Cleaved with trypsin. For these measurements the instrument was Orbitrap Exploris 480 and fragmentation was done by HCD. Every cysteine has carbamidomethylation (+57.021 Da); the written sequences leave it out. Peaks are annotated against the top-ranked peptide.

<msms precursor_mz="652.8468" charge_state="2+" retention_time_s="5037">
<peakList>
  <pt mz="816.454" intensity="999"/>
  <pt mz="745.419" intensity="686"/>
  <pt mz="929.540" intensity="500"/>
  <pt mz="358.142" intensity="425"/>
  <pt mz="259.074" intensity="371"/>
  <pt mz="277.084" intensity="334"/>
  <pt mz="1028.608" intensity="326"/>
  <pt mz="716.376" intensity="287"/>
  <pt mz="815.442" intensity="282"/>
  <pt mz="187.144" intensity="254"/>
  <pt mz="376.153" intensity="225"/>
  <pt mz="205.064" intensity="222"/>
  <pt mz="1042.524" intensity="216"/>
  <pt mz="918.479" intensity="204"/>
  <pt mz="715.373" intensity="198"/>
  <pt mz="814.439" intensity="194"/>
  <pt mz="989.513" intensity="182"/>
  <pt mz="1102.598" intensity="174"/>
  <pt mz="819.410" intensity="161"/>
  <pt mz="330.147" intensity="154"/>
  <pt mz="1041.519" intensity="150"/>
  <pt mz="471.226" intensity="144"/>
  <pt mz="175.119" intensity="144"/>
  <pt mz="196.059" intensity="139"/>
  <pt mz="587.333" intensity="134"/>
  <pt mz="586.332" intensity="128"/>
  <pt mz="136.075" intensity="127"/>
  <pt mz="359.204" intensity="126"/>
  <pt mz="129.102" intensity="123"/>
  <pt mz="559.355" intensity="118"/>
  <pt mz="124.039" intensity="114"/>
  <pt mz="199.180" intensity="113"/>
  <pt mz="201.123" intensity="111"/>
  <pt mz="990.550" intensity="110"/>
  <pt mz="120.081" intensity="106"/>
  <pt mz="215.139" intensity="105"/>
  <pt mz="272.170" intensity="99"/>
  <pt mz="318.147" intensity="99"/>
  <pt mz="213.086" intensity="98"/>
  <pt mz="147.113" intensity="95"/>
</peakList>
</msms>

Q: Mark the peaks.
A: y1 175.119 | y5 559.355 | y7 745.419 | y8 816.454 | y9 929.540 | y10 1028.608 | b2 277.084 | b3 376.153 | b2-CH4SO 213.086 | b2-H2O 259.074 | b3-H2O 358.142 | b4-H2O 471.226 | TI-CO internal 187.144 | TI internal 215.139

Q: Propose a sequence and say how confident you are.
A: EM(+15.99)VLAGELGTIR
Conf.: secure, 99%
Likely interfering peptide: GM(+15.99)LAVDLVESEK, 2+, precursor 653.83. Ions: y1 147.113 | b2 205.064 | b3 318.147 | y7 819.410 | y8 918.479 | y9 989.513 | y10 1102.598